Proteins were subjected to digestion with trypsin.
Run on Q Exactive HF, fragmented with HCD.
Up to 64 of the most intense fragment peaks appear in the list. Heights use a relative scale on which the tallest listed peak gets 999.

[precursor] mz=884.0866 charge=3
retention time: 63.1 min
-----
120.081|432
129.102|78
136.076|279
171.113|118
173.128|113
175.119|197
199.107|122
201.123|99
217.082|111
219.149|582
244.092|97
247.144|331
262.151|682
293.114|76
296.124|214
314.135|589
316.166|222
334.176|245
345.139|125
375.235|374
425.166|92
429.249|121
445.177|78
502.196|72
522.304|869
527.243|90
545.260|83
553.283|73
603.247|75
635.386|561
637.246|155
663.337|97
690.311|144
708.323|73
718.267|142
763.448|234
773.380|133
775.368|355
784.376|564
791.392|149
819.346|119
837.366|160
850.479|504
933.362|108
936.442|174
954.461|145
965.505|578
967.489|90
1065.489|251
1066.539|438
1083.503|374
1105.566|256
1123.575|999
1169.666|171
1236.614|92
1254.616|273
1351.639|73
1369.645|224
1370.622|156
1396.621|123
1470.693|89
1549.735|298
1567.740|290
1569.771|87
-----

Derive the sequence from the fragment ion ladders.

For the precursor at m/z 884.0866 in charge state 3+, the neutral mass is 2649.238 Da.

y-ion series, C-terminus onward, starting at 19.018 (water plus a proton):
y1 175.119: +156.101 = R
y2 262.151: +87.032 = S
y3 375.235: +113.084 = L/I
y4 522.304: +147.069 = F
y5 635.386: +113.082 = L/I
y6 763.448: +128.062 = Q
y7 850.479: +87.031 = S
y8 965.505: +115.026 = D
y10 1123.575: +158.070 = maybe A + S, or G + T; order not shown
y11 1254.616: +131.041 = M
y12 1369.645: +115.029 = D
y13 1470.693: +101.048 = T
y14 1567.740: +97.047 = P
From the end of the y ladder to the whole peptide (MH+): 1082.51 = an unread stretch

b series read N-terminus first; origin at a proton (1.007):
b2 247.144: +246.137 = maybe F + V; order not shown
b3 334.176: +87.032 = S
b? 663.337: +329.161 = an unread stretch
b? 791.392: +128.055 = Q
b? 954.461: +163.069 = Y
b? 1083.503: +129.042 = E
b? 1396.621: +313.118 = an unread stretch

Combined: [gap 246.137]S[gap 329.161]QYEPTDM[gap 158.070]DSQLFLSR. These steps give only the mass of each gap. L is written for L/I.

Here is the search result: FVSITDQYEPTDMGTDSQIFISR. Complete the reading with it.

246.137: FV, 246.137 by calculation
329.161: ITD, 329.159 by calculation
158.070: GT, 158.069 by calculation
Calculated mass 2649.227 Da; observed 2649.238 Da.

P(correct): 99%
Assigned peaks:
imm F	120.08
imm Y	136.08
int. PT-CO	171.11
int. SI-CO	173.13
y1	175.12
int. PT	199.11
int. SI	201.12
int. TD	217.08
a2	219.15
int. DQ	244.09
b2	247.14
y2	262.15
int. YE	293.11
int. PTD-H2O	296.12
int. PTD	314.14
b3-H2O	316.17
b3	334.18
int. TDQ	345.14
y3	375.24
b4-H2O	429.25
int. PTDM	445.18
int. PTDMG	502.20
y4	522.30
y10-H2O^2	553.28
int. PTDMGT	603.25
y5	635.39
b6	663.34
y6	763.45
b7-H2O	773.38
y14-H2O^2	775.37
y14^2	784.38
b7	791.39
y7	850.48
b8-H2O	936.44
b8	954.46
y8	965.51
b9-H2O	1065.49
b9	1083.50
y10-H2O	1105.57
y10	1123.58
y11-H2O	1236.61
y11	1254.62
y12-H2O	1351.64
y12	1369.65
b12	1396.62
y13	1470.69
y14-H2O	1549.74
y14	1567.74